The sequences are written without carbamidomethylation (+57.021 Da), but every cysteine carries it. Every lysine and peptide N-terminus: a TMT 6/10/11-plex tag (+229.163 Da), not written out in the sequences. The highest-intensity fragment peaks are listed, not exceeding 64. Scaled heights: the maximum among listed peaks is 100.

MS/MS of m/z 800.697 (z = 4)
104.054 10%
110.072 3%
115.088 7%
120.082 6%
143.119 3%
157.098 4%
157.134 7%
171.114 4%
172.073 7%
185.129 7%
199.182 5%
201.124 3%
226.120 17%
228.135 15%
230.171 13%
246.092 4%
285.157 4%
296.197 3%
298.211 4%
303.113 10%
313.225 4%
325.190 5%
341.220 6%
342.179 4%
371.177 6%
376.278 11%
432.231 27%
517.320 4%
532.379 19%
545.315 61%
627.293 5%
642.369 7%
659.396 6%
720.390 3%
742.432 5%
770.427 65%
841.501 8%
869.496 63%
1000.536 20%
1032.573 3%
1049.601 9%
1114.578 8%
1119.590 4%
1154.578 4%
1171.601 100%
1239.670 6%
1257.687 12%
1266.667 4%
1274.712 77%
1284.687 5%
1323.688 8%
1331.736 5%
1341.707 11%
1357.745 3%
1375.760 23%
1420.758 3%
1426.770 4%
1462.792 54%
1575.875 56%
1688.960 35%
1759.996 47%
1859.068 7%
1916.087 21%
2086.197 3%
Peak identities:
376.278 → y1
532.379 → y2
1049.601 → y7
1274.712 → y9
1375.760 → y10
1462.792 → y11
1575.875 → y12
1688.960 → y13
1759.996 → y14
1859.068 → y15
1916.087 → y16
2086.197 → y18
432.231 → b2
545.315 → b3
642.369 → b4
770.427 → b5
869.496 → b6
1000.536 → b7
1114.578 → b8
1171.601 → b9
1284.687 → b10
1341.707 → b11
1032.573 → y7-NH3
1257.687 → y9-NH3
1357.745 → y10-H2O
1154.578 → b9-NH3
1266.667 → b10-H2O
1323.688 → b11-H2O
517.320 → a3
742.432 → a5
841.501 → a6
143.119 → int GL-CO
157.098 → int GV
157.134 → int AI-CO
171.114 → int GL
172.073 → int NG
185.129 → int AI
201.124 → int IS
226.120 → int PQ
228.135 → int QV
246.092 → int MN
285.157 → int NGL
298.211 → int AII
303.113 → int MNG
325.190 → int PQV
341.220 → int LGVA
342.179 → int NGLG
627.293 → int PQVMNG
104.054 → M immonium
230.171 → whole tag
Candidate peptides:
- SDIPQVMNGLGVAIISTPQGLMTDRK, 0.99
Chemical formula: C133[13C]8H241N35[15N]2O42S2
Share of listed intensity explained: 93%
From protein: Small ribosomal subunit protein uS8 (rpsH, Q0K633)
Protein's organism: Cupriavidus necator

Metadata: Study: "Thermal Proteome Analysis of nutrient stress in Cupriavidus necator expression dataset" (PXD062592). Sample: Cupriavidus necator H16. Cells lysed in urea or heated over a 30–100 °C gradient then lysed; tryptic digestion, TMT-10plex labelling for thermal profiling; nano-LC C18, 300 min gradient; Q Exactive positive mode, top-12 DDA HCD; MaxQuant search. Proteolysis: trypsin. Acquired on Q Exactive. Processing: isotope clusters collapsed and converted to charge 1; other peaks left as measured.